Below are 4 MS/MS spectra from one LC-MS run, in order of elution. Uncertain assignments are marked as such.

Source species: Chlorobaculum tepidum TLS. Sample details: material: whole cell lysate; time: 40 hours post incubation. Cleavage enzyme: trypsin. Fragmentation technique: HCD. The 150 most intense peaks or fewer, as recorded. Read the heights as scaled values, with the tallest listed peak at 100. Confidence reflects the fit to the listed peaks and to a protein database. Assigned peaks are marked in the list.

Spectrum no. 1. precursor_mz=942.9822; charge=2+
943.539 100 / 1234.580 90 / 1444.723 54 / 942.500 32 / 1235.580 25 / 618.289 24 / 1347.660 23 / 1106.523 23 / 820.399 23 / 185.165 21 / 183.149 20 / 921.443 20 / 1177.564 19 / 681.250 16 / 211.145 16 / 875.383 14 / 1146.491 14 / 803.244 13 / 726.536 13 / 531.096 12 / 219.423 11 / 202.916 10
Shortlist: no peptide assigned
Measured neutral mass: 1883.950 Da

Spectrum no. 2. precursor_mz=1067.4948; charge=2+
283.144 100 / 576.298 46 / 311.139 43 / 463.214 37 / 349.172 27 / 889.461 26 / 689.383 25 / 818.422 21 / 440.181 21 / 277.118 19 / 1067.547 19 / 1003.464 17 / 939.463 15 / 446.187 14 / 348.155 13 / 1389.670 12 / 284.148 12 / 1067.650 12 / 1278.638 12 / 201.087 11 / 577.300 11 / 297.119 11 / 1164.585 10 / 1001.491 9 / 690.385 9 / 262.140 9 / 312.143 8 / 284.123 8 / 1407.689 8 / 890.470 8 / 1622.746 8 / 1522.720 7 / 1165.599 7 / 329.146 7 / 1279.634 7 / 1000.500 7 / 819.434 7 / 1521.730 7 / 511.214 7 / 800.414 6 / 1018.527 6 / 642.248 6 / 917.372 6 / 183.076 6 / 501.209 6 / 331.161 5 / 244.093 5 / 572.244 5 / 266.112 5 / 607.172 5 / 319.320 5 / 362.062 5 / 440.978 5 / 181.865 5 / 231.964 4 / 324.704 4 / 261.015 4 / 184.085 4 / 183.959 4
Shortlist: no confident match
Measured neutral mass: 2132.975 Da
Seems to contain ions of: YFEATDQNFQAEILNSDK (2+, m/z 1066.99): 262.140 -> y2, 311.139 -> b2, 349.172 -> y3, 440.181 -> b3, 463.214 -> y4, 576.298 -> y5, 689.383 -> y6, 818.422 -> y7, 889.461 -> y8, 1164.585 -> y10, 1278.638 -> y11

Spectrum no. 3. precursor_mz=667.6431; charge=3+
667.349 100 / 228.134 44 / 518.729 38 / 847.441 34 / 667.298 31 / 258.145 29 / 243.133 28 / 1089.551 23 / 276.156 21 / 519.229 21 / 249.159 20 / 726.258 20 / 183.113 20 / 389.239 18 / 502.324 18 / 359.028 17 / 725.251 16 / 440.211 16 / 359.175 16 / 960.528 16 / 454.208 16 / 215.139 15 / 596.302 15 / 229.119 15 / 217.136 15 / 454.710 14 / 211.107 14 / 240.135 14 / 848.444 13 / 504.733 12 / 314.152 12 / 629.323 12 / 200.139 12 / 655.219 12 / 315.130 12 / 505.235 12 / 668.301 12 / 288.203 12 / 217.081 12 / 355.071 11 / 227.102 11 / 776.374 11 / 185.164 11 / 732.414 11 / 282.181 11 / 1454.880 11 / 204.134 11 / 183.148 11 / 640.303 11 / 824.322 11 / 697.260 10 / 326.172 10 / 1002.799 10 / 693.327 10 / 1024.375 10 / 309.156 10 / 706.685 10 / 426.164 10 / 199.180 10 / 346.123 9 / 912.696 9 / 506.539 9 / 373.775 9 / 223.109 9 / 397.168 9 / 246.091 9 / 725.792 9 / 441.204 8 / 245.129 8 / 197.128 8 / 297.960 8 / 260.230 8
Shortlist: unidentified
Measured neutral mass: 1999.907 Da

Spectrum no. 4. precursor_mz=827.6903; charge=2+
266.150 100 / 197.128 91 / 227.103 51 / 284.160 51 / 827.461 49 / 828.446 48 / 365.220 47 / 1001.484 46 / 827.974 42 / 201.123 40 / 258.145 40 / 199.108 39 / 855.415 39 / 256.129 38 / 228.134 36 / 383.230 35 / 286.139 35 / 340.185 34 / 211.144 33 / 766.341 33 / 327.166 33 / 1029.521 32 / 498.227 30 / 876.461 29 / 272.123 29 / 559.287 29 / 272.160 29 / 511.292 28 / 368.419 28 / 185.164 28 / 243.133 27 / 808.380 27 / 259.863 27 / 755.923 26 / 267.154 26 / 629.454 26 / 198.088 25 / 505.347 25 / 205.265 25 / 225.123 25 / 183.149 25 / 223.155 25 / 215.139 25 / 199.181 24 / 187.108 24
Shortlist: no reliable match
Measured neutral mass: 1653.366 Da